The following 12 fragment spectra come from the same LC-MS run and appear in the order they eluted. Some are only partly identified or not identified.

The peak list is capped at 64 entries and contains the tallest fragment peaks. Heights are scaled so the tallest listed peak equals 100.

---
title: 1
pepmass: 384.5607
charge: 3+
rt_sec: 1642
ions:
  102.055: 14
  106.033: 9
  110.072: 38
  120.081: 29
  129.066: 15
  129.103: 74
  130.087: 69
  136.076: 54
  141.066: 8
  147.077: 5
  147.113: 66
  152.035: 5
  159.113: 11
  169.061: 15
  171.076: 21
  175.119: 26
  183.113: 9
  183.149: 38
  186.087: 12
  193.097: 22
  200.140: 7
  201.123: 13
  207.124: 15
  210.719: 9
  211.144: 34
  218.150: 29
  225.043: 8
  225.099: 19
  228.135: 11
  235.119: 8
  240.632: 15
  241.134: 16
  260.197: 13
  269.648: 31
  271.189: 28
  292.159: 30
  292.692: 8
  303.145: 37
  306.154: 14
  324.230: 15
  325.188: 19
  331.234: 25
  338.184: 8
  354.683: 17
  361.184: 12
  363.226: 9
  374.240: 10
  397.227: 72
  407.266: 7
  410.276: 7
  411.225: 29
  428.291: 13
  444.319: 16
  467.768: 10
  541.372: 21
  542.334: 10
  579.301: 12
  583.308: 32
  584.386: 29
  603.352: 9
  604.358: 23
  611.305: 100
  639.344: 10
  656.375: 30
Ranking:
  YRPH(+57.02)PLLAK	0.60
  (+57.02)-YRPHPLLAK	0.15
  another sequence or form	0.25
The peaks do not settle the modification site.
Observed mass: 1150.660 Da
Fragment annotation, taking the likeliest candidate:
| m/z | ion |
|---|---|
| 611.305 | b_4 |
| 129.103 | y_1-18 |
| 130.087 | y_1-17 |
| 147.113 | y_1 |
| 136.076 | imm Y |
| 110.072 | imm H |
| 303.145 | b_2-17 |
| 583.308 | a_4 |
| 218.150 | y_2 |
| 411.225 | b_6^2+ |
| 271.189 | y_5^2+ |
| 331.234 | y_3 |
| 541.372 | y_5 |
| 354.683 | b_5^2+ |
| 444.319 | y_4 |
| 324.230 | int(PLL) |
| 306.154 | b_4^2+ |
| 201.123 | y_2-17 |
| 467.768 | b_7^2+ |
| 200.140 | y_2-18 |

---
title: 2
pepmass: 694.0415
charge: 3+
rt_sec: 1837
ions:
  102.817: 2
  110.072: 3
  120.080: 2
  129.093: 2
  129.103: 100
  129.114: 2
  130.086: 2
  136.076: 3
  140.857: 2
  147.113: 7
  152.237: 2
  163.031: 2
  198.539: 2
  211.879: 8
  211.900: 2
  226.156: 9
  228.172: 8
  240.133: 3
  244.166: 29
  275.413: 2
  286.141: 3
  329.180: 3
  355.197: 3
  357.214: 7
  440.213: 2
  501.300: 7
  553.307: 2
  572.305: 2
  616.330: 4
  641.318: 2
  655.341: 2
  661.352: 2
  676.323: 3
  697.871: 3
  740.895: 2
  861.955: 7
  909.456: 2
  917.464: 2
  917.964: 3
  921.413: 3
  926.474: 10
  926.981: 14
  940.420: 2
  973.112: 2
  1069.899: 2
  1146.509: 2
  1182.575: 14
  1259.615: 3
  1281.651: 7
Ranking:
  VKESGALLVGGHTVDDKEPK with an M+1 precursor	0.99
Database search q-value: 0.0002 | Observed mass: 2079.103 Da (M+1 peak)
Fragment annotation:
| m/z | ion |
|---|---|
| 129.103 | y_1-18 |
| 244.166 | y_2 |
| 1182.575 | y_11 |
| 926.981 | y_18^2+ 13C |
| 926.474 | y_18^2+ |
| 226.156 | y_2-18 |
| 228.172 | b_2 |
| 1281.651 | y_12 |
| 861.955 | y_17^2+ |
| 501.300 | y_4 |
| 357.214 | b_3 |
| 147.113 | y_1 |
| 616.330 | y_5 |
| 355.197 | y_3-18 |
| 110.072 | imm H |
| 697.871 | y_13^2+ |
| 329.180 | int(SGAL) |
| 917.964 | y_18-17^2+ |
| 130.086 | y_1-17 |
| 917.464 | y_18-18^2+ |
| 641.318 | y_12^2+ |
| 572.305 | b_6 |

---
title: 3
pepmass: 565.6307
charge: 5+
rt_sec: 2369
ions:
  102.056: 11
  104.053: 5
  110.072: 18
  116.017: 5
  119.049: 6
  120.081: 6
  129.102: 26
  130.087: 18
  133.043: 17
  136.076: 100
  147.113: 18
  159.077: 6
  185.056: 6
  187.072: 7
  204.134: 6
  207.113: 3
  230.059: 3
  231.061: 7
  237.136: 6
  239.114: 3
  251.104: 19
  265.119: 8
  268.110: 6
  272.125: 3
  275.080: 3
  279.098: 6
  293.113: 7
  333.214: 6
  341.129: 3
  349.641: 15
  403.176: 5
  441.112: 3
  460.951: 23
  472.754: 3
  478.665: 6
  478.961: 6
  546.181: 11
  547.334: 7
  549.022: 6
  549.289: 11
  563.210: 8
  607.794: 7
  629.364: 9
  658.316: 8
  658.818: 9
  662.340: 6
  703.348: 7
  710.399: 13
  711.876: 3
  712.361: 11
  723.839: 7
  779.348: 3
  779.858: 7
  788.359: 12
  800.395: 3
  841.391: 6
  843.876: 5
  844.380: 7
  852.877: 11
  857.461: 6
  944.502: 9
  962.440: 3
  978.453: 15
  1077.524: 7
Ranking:
  C(+57.02)NKC(+57.02)YN(+0.98)DYEEMTHVHEYSESVK with an M+1 precursor	0.85
  another sequence or form	0.15
Observed mass: 2823.117 Da (M+1 peak)
Fragment annotation:
| m/z | ion |
|---|---|
| 136.076 | imm Y |
| 129.102 | y_1-18 |
| 251.104 | int(YS) |
| 147.113 | y_1 |
| 130.087 | y_1-17 |
| 110.072 | imm H |
| 133.043 | a_1 |
| 978.453 | y_8 |
| 788.359 | y_13^2+ |
| 102.056 | imm E |
| 546.181 | b_4-17 |
| 549.289 | y_5 |
| 852.877 | y_14^2+ |
| 658.818 | y_11^2+ 13C |
| 563.210 | b_4 |
| 658.316 | y_11^2+ |
| 265.119 | int(YE-28) |
| 231.061 | int(N(+0.98)D) |
| 723.839 | y_12^2+ |
| 1077.524 | y_9 |
| 844.380 | y_14-18^2+ 13C |
| 607.794 | y_10^2+ |
| 293.113 | int(YE) |
| 841.391 | y_7 |
| 237.136 | int(HV) |
| 279.098 | int(YN(+0.98)) |
| 333.214 | y_3 |
| 478.665 | b_7^2+ |
| 104.053 | imm M |
| 403.176 | b_3 |
| 843.876 | y_14-18^2+ |
| 239.114 | int(TH) |
| 779.348 | y_13-18^2+ |
| 275.080 | b_2 |

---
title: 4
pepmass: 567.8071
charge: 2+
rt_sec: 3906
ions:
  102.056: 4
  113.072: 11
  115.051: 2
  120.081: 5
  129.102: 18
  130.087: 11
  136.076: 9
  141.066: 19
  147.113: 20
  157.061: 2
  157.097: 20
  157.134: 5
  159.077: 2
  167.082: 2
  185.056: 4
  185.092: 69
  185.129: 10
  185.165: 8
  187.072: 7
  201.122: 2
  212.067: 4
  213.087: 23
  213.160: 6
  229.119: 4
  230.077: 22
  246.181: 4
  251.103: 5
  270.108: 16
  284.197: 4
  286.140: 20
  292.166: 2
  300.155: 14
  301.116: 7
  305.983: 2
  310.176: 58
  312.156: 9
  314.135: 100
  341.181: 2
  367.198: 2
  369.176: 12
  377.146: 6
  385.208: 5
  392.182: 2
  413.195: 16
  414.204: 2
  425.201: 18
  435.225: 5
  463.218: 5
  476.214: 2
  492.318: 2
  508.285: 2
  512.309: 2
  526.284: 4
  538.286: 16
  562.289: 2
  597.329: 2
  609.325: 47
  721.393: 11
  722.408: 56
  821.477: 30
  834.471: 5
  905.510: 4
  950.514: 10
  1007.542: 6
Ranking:
  (+26.02)-TGEVIALDYK	0.90
Mass error: +2.5 ppm | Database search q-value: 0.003 | Observed mass: 1133.600 Da
Fragment annotation:
| m/z | ion |
|---|---|
| 314.135 | b_3 |
| 185.092 | b_2 |
| 310.176 | y_2 |
| 722.408 | y_6 |
| 609.325 | y_5 |
| 821.477 | y_7 |
| 157.097 | a_2 |
| 286.140 | a_3 |
| 147.113 | y_1 |
| 129.102 | y_1-18 |
| 425.201 | y_3 |
| 538.286 | y_4 |
| 300.155 | int(ALD) |
| 130.087 | y_1-17 |
| 950.514 | y_8 |
| 185.129 | int(IA) |
| 136.076 | imm Y |
| 185.165 | int(VI-28) |
| 187.072 | int(GE) |
| 1007.542 | y_9 |
| 213.160 | int(VI) |
| 463.218 | int(ALDY) |
| 157.134 | int(IA-28) |
| 102.056 | imm E |
| 284.197 | int(VIA) |
| 229.119 | int(EV) |
| 526.284 | b_5 |
| 292.166 | y_2-18 |
| 392.182 | int(LDY) |
| 159.077 | int(GE-28) |
| 597.329 | b_6 |
| 167.082 | b_2-18 |
| 201.122 | int(EV-28) |

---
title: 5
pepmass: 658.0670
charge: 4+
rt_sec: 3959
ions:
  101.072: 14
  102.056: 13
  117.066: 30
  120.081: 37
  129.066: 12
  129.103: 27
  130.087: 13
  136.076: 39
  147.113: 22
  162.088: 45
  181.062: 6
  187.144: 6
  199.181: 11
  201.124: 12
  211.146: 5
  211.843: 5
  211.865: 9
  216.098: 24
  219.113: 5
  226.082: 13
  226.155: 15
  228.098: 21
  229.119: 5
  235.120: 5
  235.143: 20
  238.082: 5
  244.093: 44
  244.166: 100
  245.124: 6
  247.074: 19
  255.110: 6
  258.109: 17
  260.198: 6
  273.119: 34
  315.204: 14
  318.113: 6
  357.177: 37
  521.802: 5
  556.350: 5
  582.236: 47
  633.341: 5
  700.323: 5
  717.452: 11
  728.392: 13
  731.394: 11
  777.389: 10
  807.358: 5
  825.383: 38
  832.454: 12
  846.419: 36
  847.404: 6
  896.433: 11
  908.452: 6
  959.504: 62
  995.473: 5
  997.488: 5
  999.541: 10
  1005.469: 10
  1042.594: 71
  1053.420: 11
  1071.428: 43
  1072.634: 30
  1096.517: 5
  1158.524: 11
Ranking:
  GAEVVYSDIADIHVSGHAC(+57.02)QEELK with an M+2 precursor	0.90
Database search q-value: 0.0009 | Observed mass: 2628.239 Da (M+2 peak)
Fragment annotation:
| m/z | ion |
|---|---|
| 136.076 | imm Y |
| 357.177 | b_4 |
| 129.103 | y_1-18 |
| 147.113 | y_1 |
| 258.109 | b_3 |
| 101.072 | a_2 |
| 102.056 | imm E |
| 130.087 | y_1-17 |
| 129.066 | b_2 |
| 1158.524 | y_10 |
| 847.404 | y_15^2+ |
| 260.198 | y_2 |

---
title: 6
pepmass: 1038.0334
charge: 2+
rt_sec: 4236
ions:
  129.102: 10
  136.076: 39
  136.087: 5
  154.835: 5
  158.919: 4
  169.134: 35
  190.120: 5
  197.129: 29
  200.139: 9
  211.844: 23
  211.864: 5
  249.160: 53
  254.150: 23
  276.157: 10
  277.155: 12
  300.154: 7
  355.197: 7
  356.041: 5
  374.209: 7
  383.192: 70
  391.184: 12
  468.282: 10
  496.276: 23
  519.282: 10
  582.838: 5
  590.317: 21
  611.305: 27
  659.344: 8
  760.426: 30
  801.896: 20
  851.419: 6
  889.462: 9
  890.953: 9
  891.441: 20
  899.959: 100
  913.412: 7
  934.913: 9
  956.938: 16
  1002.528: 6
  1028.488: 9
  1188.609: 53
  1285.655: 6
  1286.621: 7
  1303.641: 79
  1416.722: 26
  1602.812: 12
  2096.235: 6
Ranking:
  YIPVGEIN(+0.98)GEIEGLAKDEK	0.99
Mass error: +2.5 ppm | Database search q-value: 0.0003 | Observed mass: 2074.052 Da
Fragment annotation:
| m/z | ion |
|---|---|
| 899.959 | y_17^2+ |
| 1303.641 | y_12 |
| 383.192 | int(PVGE) |
| 1188.609 | y_11 |
| 249.160 | a_2 |
| 136.076 | imm Y |
| 169.134 | int(PV-28) |
| 760.426 | y_7 |
| 197.129 | int(PV) |
| 611.305 | int(PVGEIN(+0.98)) |
| 1416.722 | y_13 |
| 254.150 | int(PVG) |
| 496.276 | int(PVGEI) |
| 590.317 | y_5 |
| 801.896 | y_15^2+ |
| 891.441 | b_17-18^2+ |
| 391.184 | y_3 |
| 1602.812 | y_15 |
| 277.155 | b_2 |
| 276.157 | y_2 |
| 519.282 | y_4 |
| 129.102 | y_1-18 |
| 889.462 | y_8 |
| 200.139 | int(AK) |
| 890.953 | y_17-18^2+ |
| 659.344 | b_6 |
| 300.154 | int(GEI) |
| 1286.621 | y_12-17 |
| 374.209 | b_3 |
| 851.419 | y_16^2+ |

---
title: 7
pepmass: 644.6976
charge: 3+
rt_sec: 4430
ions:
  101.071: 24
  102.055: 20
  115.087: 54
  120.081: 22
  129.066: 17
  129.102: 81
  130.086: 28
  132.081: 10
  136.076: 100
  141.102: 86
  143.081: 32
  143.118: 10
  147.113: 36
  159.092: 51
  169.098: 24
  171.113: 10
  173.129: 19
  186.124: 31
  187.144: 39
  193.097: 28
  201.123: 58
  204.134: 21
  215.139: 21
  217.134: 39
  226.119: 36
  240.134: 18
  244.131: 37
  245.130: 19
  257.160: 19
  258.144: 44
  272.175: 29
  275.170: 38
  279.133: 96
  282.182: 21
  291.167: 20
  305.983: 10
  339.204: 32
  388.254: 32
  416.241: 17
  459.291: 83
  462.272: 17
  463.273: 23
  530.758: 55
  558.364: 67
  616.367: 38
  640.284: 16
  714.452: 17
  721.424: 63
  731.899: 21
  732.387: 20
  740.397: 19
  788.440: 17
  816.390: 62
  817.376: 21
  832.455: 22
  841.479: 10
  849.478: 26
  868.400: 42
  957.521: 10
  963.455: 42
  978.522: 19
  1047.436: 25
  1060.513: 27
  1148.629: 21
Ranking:
  AATLLK(+57.02)EGLEQYVALQK	0.60
  AATLLKE(+57.02)GLEQYVALQK	0.15
  another sequence or form	0.25
The peaks do not settle the modification site.
Observed mass: 1931.071 Da
Fragment annotation, taking the likeliest candidate:
| m/z | ion |
|---|---|
| 136.076 | imm Y |
| 459.291 | y_4 |
| 129.102 | y_1-18 |
| 558.364 | y_5 |
| 721.424 | y_6 |
| 115.087 | a_2 |
| 258.144 | y_2-17 |
| 275.170 | y_2 |
| 244.131 | b_3 |
| 226.119 | b_3-18 |
| 147.113 | y_1 |
| 388.254 | y_3 |
| 143.081 | b_2 |
| 339.204 | b_4-18 |
| 130.086 | y_1-17 |
| 849.478 | y_7 |
| 101.071 | imm Q |
| 832.455 | y_7-17 |
| 731.899 | y_12^2+ |
| 1148.629 | y_10 |
| 102.055 | imm E |
| 978.522 | y_8 |
| 257.160 | y_2-18 |
| 788.440 | y_13^2+ |
| 841.479 | b_8 |

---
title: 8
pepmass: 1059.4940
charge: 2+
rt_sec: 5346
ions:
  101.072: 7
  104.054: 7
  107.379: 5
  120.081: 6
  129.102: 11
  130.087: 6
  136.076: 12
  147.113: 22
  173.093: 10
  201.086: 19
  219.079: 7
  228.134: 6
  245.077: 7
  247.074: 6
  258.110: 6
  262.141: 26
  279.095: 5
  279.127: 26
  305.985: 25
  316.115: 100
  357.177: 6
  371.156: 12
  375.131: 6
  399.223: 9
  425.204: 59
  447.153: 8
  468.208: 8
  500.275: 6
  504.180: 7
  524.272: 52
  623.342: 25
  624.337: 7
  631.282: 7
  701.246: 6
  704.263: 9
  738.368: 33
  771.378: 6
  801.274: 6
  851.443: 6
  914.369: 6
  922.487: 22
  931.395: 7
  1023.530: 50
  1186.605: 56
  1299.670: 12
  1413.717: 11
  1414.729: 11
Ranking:
  AEDMQENLYTAIDVVYDK with an M+1 precursor	0.99
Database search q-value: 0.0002 | Observed mass: 2116.973 Da (M+1 peak)
Fragment annotation:
| m/z | ion |
|---|---|
| 316.115 | b_3 |
| 425.204 | y_3 |
| 1186.605 | y_10 |
| 524.272 | y_4 |
| 1023.530 | y_9 |
| 738.368 | y_6 |
| 262.141 | y_2 |
| 623.342 | y_5 |
| 147.113 | y_1 |
| 922.487 | y_8 |
| 201.086 | b_2 |
| 1299.670 | y_11 |
| 136.076 | imm Y |
| 1414.729 | y_12 13C |
| 129.102 | y_1-18 |
| 1413.717 | y_12 |
| 173.093 | a_2 |
| 399.223 | int(AIDV) |
| 704.263 | b_6 |
| 447.153 | b_4 |
| 101.072 | imm Q |
| 104.054 | imm M |
| 931.395 | b_8 |
| 245.077 | int(ED) |
| 504.180 | int(EDMQ) |
| 219.079 | int(DM-28) |
| 357.177 | int(ENL) |
| 375.131 | int(DMQ) |
| 801.274 | b_7-17 |
| 247.074 | int(DM) |
| 130.087 | y_1-17 |
| 258.110 | int(QE) |
| 851.443 | y_7 |
| 914.369 | b_8-17 |
| 228.134 | int(NL) |

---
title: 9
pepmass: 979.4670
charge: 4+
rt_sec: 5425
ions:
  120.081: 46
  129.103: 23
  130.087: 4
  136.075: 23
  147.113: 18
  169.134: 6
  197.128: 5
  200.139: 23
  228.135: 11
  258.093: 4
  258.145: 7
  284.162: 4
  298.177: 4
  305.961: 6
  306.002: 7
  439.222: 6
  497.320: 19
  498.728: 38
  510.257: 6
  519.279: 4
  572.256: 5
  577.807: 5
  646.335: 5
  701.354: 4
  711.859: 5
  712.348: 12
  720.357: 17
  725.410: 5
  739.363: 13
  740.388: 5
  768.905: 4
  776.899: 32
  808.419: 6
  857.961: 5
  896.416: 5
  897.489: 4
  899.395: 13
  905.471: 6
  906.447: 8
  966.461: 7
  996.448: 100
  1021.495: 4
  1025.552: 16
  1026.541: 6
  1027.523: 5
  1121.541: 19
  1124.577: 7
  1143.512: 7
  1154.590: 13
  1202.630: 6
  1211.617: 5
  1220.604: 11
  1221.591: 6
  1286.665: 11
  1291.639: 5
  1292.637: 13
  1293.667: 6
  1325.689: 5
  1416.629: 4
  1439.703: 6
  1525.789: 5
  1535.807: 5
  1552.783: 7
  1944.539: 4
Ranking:
  NILRPMTAQEGNNLPVSTFN(+0.98)GIEDGTFPC(+57.02)GTAAYEK with an M+1 precursor	0.70
  NILRPMTAQEGNNLPVSTFNGIEDGTFPC(+57.02)GTAAYEK with an M+2 precursor	0.20
The extra dalton could be deamidation or an isotope peak.
Observed mass: 3913.839 Da (M+1 peak)
Fragment annotation, taking the likeliest candidate:
| m/z | ion |
|---|---|
| 996.448 | y_9 |
| 120.081 | imm F |
| 498.728 | y_9^2+ |
| 776.899 | b_14^2+ |
| 129.103 | y_1-18 |
| 136.075 | imm Y |
| 200.139 | a_2 |
| 497.320 | b_4 |
| 147.113 | y_1 |
| 720.357 | b_13^2+ |
| 1025.552 | b_9 |
| 899.395 | y_8 |
| 739.363 | y_7 |
| 1154.590 | b_10 |
| 228.135 | b_2 |
| 1552.783 | b_14 |
| 258.145 | y_2-18 |
| 1143.512 | y_10 |
| 1439.703 | b_13 |
| 510.257 | y_4 |
| 169.134 | int(PV-28) |
| 439.222 | y_3 |
| 197.128 | int(PV) |
| 725.410 | b_6 |
| 577.807 | b_10^2+ |
| 1325.689 | b_12 |
| 1211.617 | b_11 |
| 572.256 | y_10^2+ |
| 258.093 | int(PC(+57.02)) |
| 1416.629 | y_13 |
| 130.087 | y_1-17 |
| 897.489 | b_8 |
| 284.162 | int(PVS) |

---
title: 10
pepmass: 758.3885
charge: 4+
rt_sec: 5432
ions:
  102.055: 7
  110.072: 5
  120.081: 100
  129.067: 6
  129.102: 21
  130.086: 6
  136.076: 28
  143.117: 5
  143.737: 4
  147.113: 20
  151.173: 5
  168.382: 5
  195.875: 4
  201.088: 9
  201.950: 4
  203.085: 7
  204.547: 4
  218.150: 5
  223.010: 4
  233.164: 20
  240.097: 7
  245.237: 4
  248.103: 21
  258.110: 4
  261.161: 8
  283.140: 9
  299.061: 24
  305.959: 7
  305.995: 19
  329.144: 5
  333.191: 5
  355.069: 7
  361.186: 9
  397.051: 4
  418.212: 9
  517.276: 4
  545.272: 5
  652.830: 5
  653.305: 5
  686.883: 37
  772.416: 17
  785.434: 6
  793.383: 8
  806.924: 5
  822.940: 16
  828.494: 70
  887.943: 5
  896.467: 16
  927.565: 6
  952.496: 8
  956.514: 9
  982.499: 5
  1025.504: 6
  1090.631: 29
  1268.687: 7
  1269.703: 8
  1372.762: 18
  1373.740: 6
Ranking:
  FLSQSFTVAEQFTGNPGQYVPVKETVR with an M+1 precursor	0.85
  FLSQSFTVAEQ(+0.98)FTGNPGQYVPVKETVR	0.05
The extra dalton could be deamidation or an isotope peak.
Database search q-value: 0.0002 | Observed mass: 3029.525 Da (M+1 peak)
Fragment annotation, taking the likeliest candidate:
| m/z | ion |
|---|---|
| 120.081 | imm F |
| 828.494 | y_7 |
| 686.883 | y_12^2+ |
| 1090.631 | y_9 |
| 136.076 | imm Y |
| 233.164 | a_2 |
| 1372.762 | y_12 |
| 772.416 | y_14^2+ |
| 822.940 | y_15^2+ |
| 896.467 | y_16^2+ |
| 283.140 | int(PGQ) |
| 201.088 | int(AE) |
| 261.161 | b_2 |
| 793.383 | b_7-18 |
| 102.055 | imm E |
| 240.097 | int(EQ-18) |
| 927.565 | y_8 |
| 329.144 | int(AEQ) |
| 545.272 | b_5-18 |
| 258.110 | int(EQ) |

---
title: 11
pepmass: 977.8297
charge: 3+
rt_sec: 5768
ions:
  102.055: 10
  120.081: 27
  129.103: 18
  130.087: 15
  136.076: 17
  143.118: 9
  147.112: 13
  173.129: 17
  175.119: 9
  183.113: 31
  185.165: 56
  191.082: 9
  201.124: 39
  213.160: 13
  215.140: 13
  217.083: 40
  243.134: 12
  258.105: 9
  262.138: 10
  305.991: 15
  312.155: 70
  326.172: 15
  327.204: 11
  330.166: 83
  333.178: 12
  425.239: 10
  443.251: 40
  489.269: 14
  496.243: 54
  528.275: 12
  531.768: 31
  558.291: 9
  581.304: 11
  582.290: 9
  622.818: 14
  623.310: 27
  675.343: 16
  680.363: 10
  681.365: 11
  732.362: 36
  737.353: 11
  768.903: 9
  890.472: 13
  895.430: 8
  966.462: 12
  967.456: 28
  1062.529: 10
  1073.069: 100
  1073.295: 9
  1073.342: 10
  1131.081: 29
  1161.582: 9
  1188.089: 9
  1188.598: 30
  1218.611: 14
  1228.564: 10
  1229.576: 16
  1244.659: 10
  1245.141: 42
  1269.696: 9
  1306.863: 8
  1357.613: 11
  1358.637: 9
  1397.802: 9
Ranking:
  ISELLDDPSIIDEN(+0.98)RLAQEVAIYADK	0.25
  ISELLDDPSIIDENRLAQ(+0.98)EVAIYADK	0.10
  another sequence or form	0.65
The peaks do not settle the modification site.
Observed mass: 2930.467 Da
Fragment annotation, taking the likeliest candidate:
| m/z | ion |
|---|---|
| 330.166 | b_3 |
| 312.155 | b_3-18 |
| 496.243 | y_4 |
| 1245.141 | y_22^2+ |
| 443.251 | b_4 |
| 217.083 | int(SE) |
| 201.124 | b_2 |
| 183.113 | b_2-18 |
| 1188.598 | y_21^2+ |
| 1131.081 | y_20^2+ |
| 129.103 | y_1-18 |
| 136.076 | imm Y |
| 173.129 | a_2 |
| 130.087 | y_1-17 |
| 1218.611 | b_22^2+ |
| 215.140 | int(EL-28) |
| 890.472 | y_8-18 |
| 147.112 | y_1 |
| 243.134 | int(EL) |
| 333.178 | y_3 |
| 680.363 | y_6 |
| 262.138 | y_2 |
| 425.239 | b_4-18 |
| 102.055 | imm E |

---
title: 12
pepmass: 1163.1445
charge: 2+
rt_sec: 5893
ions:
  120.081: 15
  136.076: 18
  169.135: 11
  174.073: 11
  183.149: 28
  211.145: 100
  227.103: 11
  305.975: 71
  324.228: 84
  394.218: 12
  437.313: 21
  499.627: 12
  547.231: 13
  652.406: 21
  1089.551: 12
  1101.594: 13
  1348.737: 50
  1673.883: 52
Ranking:
  (+26.02)-ALIINTPNNPTGVIYSEELLK	0.40
  another sequence or form	0.60
Observed mass: 2324.274 Da
Fragment annotation:
| m/z | ion |
|---|---|
| 211.145 | b_2 |
| 324.228 | b_3 |
| 1673.883 | y_15 |
| 1348.737 | y_12 |
| 183.149 | a_2 |
| 652.406 | b_6 |
| 437.313 | b_4 |
| 136.076 | imm Y |

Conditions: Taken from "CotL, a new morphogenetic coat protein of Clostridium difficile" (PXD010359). Source species: Clostridioides difficile 630. Sample details: strain: 630; material: spores; extract: total spore proteins, urea 8 M. Digestion enzyme: trypsin. MS/MS on Q Exactive HF, fragmentation by HCD.